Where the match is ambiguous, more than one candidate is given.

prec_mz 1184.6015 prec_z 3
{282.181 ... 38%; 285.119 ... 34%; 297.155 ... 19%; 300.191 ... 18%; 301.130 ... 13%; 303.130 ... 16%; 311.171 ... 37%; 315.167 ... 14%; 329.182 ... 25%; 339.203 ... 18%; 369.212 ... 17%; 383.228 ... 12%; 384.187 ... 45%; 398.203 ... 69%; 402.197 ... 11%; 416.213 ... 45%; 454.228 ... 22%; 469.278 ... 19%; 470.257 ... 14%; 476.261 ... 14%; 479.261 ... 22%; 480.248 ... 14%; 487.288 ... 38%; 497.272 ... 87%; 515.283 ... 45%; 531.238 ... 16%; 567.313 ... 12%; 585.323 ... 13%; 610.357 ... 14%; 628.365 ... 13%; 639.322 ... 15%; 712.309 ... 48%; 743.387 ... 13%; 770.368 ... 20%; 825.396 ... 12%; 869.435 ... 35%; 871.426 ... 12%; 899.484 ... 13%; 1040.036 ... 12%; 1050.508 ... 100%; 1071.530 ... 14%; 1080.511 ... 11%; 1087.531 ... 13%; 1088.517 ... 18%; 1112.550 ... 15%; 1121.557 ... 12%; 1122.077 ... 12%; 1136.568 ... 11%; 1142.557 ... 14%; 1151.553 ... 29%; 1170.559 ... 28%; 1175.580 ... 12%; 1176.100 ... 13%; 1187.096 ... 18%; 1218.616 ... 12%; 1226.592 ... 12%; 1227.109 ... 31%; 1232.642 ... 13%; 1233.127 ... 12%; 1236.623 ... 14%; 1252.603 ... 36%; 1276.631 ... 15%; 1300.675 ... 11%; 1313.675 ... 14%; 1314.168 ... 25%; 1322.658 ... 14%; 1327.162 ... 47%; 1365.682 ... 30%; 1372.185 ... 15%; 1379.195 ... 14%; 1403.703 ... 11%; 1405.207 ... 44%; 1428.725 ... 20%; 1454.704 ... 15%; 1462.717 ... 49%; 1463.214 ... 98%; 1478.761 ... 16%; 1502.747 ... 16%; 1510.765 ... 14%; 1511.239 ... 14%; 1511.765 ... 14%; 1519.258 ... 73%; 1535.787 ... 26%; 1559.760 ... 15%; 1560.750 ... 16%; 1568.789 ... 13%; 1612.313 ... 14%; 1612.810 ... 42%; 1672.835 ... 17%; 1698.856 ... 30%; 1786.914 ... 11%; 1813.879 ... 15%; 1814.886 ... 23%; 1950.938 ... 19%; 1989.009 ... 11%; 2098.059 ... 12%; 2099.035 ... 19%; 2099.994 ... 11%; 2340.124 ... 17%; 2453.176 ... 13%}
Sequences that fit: {"LSQSVIDGVTVLGGQFHDYGLLTTPQLHYMVY": 0.99}
Monoisotopic mass: 3550.7806 Da
Error: +0.6 ppm
Matched intensity: 67%
Cleavages seen: 20 of 31
Protein match: Phosphoacetylglucosamine mutase (PGM3, O95394)
Location: 136-167
Observed mass: 3550.783 Da
Annotated peaks:
712.31  y5
825.40  y6
1050.51  y8
1151.55  y9
1252.60  y10
1365.68  y11
1478.76  y12
1535.79  y13
1698.86  y14
1813.88  y15
1950.94  y16
2340.12  y20
1170.56  y20 2+
2453.18  y21
1227.11  y21 2+
1276.63  y22 2+
1327.16  y23 2+
1405.21  y25 2+
1462.72  y26 2+
1519.26  y27 2+
1568.79  y28 2+
1612.31  y29 2+
329.18  b3
416.21  b4
515.28  b5
628.37  b6
743.39  b7
899.48  b9
1510.77  y27-NH3 2+
311.17  b3-H2O
398.20  b4-H2O
497.27  b5-H2O
610.36  b6-H2O
487.29  a5
282.18  internal SVI-H2O
285.12  internal SQS-H2O
297.16  internal QSV-H2O
300.19  internal SVI
301.13  internal HY
303.13  internal SQS
315.17  internal QSV
339.20  internal PQL
402.20  internal SQSV
476.26  internal PQLH
531.24  internal HYMV
639.32  internal PQLHY
770.37  internal PQLHYM
1463.21  y26 2+ isotope
1612.81  y29 2+ isotope
1814.89  y15 isotope

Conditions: The sample analysed here came from Homo sapiens. Sample details: run type: fraction series; strain: Hep3B; material: cells; health: hepatocellular carcinoma; method: Q Exactive, data-dependent LC-MS/MS; fraction: fraction 18. For these spectra the fragmentation method was HCD.